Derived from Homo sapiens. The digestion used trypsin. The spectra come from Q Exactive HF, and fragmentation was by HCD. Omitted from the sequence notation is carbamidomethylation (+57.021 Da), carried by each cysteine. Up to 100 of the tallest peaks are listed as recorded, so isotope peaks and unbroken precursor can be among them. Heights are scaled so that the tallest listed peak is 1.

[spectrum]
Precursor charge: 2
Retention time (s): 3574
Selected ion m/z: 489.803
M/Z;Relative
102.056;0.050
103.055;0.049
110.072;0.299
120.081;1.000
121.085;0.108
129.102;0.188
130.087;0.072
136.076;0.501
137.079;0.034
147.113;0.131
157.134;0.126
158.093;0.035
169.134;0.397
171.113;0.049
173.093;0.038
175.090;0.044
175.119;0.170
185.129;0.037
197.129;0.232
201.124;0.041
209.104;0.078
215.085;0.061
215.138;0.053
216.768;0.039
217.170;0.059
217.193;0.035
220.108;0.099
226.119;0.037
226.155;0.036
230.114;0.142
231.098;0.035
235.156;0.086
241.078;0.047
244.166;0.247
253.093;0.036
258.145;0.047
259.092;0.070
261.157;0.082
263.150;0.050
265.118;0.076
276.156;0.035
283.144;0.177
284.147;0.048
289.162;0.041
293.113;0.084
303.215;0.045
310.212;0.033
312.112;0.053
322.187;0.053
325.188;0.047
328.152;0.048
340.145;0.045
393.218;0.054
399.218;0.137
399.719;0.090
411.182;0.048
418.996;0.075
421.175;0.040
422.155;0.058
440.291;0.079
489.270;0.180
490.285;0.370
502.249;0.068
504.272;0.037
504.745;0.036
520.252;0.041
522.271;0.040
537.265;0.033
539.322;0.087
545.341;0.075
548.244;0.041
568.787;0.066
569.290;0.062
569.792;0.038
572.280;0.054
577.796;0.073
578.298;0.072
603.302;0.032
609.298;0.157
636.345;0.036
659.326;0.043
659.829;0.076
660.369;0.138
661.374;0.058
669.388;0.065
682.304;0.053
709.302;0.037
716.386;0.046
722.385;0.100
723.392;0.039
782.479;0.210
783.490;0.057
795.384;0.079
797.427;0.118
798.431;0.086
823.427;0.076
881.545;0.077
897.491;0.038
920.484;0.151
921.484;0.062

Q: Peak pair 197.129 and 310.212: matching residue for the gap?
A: Peak-to-peak difference 113.083; matches leucine or isoleucine (L/I), residue mass 113.084.

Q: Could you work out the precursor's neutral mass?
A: Using (m/z − 1.00728) × 2, the mass is 977.591 Da.

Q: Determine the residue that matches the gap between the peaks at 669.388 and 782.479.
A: Taking the difference yields 113.091, in agreement with leucine or isoleucine (L/I), residue mass 113.084.

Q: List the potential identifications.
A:
- PVLTQPVPK (prob. 0.99)

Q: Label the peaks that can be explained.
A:
- 169.134: a2
- 244.166: y2
- 197.129: b2
- 782.479: y7
- 129.102: y1-H2O
- 147.113: y1
- 539.322: b5
- 440.291: y4
- 881.545: y8
- 130.087: y1-NH3
- 669.388: y6
- 226.155: y2-H2O
- 310.212: b3

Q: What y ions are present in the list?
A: y1, y2, y4, y6, y7 and y8.